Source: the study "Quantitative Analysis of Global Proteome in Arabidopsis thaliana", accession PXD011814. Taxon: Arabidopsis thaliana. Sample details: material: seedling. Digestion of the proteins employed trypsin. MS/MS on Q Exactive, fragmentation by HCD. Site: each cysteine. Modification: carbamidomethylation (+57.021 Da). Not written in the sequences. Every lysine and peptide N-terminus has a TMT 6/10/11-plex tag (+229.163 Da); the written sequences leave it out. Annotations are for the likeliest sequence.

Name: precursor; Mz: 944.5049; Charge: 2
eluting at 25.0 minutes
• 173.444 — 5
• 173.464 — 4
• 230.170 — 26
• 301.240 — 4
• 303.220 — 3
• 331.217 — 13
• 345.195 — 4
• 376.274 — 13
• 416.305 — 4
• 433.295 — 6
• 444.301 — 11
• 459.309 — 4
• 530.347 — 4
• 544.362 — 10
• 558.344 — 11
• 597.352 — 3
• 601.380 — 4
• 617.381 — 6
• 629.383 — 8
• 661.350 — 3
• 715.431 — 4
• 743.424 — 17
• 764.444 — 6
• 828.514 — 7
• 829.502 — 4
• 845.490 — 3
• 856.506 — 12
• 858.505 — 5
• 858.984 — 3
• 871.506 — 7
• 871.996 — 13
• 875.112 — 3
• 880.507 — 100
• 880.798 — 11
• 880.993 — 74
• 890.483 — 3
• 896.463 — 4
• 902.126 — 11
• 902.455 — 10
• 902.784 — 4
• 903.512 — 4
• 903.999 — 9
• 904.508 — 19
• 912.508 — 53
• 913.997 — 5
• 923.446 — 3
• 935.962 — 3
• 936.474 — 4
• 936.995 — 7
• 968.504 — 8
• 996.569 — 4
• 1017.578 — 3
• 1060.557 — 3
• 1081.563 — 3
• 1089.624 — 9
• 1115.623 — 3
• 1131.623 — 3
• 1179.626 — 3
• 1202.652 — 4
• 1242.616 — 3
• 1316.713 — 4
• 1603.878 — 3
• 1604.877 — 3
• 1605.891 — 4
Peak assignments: 376.274 = y1+ +K, 331.217 = b1+ +T, 444.301 = b2+ +I, 558.344 = b3+ +N, 629.383 = b4+ +A, 743.424 = b5+ +N, 856.506 = b6+ +I, 1060.557 = b8+ +GM[Oxidation], 459.309 = y2-CH4SO+, 617.381 = y4-CH4SO+, 764.444 = y5-CH4SO+, 968.504 = y7-CH4SO+, 1242.616 = y9-NH3+, 996.569 = b8-CH4SO+, 303.220 = a1+, 416.305 = a2+, 530.347 = a3+, 715.431 = a5+, 828.514 = a6+, 912.508 = parent-CH4SO++, 230.170 = whole tag
Possible peptides: {"TINANIGM[Oxidation]FGTM[Oxidation]K": "99%"}
Error: -2.5 ppm | Explained intensity: 36% | Organism: Arabidopsis thaliana | Neutral mass: 1886.995 Da | Stretches of unproven order: G7-M8, F9-M12